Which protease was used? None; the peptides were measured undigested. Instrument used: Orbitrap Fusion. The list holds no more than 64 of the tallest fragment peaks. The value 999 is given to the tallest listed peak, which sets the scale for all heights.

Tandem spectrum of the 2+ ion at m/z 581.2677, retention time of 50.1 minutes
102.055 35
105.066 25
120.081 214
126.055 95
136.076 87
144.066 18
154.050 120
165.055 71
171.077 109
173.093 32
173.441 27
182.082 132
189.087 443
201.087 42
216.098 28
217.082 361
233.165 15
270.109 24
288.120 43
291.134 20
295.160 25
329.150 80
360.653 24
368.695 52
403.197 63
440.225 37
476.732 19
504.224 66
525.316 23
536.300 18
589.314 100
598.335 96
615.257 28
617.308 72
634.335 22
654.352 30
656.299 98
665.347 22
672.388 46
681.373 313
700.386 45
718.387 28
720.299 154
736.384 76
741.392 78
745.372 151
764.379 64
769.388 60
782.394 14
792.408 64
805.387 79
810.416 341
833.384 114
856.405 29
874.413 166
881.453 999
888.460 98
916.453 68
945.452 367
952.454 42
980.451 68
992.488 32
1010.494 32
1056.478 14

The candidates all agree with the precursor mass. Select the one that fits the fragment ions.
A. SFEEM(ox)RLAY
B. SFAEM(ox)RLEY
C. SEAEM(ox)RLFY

C
How many b and y ions does each candidate match? 2 for A, 2 for B and 12 for C.

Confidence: 99%
Matched peaks: 182.082: y1; 329.150: y2; 598.335: y4; 745.372: y5; 874.413: y6; 945.452: y7; 217.082: b2; 288.120: b3; 720.299: b6; 360.653: b6^2; 833.384: b7; 980.451: b8; 681.373: y5-64; 810.416: y6-64; 856.405: y6-18; 881.453: y7-64; 1010.494: y8-64; 1056.478: y8-18; 270.109: b3-18; 656.299: b6-64; 769.388: b7-64; 916.453: b8-64; 189.087: a2; 805.387: a7; 952.454: a8; 173.093: internal EA-28; 201.087: internal EA; 504.224: internal AEM(ox)R; 102.055: imm E; 120.081: imm F; 136.076: imm Y